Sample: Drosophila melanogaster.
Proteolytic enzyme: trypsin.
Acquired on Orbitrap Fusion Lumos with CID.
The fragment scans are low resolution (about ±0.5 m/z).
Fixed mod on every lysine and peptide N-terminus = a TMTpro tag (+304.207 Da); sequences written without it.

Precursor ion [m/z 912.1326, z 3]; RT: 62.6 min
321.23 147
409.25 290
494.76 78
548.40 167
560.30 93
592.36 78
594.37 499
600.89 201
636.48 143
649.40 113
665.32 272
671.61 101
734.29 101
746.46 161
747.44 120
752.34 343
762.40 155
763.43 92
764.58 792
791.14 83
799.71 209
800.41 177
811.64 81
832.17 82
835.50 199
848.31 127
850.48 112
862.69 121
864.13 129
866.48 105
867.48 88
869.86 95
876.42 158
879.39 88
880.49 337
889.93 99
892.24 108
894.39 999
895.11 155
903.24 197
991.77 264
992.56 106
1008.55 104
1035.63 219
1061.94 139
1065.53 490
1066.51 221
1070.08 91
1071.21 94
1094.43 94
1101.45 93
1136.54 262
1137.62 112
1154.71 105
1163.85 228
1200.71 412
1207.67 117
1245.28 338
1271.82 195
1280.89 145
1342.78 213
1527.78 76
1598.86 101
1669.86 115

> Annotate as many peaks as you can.
y3 = 409.25, y5 = 594.37, y6 = 665.32, y7 = 752.34, y8 = 880.49, y9 = 1008.55, y10 = 1065.53, y11 = 1136.54, y12 = 1207.67, b4 = 762.40, b6++ = 494.76, b8 = 1200.71, b10 = 1342.78, b12 = 1527.78, b12++ = 764.58, b13 = 1598.86, b13++ = 800.41, b14 = 1669.86, b14++ = 835.50, b15++ = 864.13, b19++ = 1071.21, b21++ = 1163.85, b22++ = 1245.28, b23++ = 1280.89, b13-H2O++ = 791.14, b21-H2O++ = 1154.71, y22++ or b7 = 1101.45, b9 or b23-H2O++ = 1271.82, b4 isotope = 763.43, y10 isotope = 1066.51, y11 isotope = 1137.62

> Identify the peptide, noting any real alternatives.
VEDNPELVAANAAAGQQSAGQYAR, almost certain

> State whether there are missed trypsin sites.
No.

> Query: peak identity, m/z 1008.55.
m/z 1008.55 is identified as y9, representing the last 9 residues (QQSAGQYAR), charge 1+.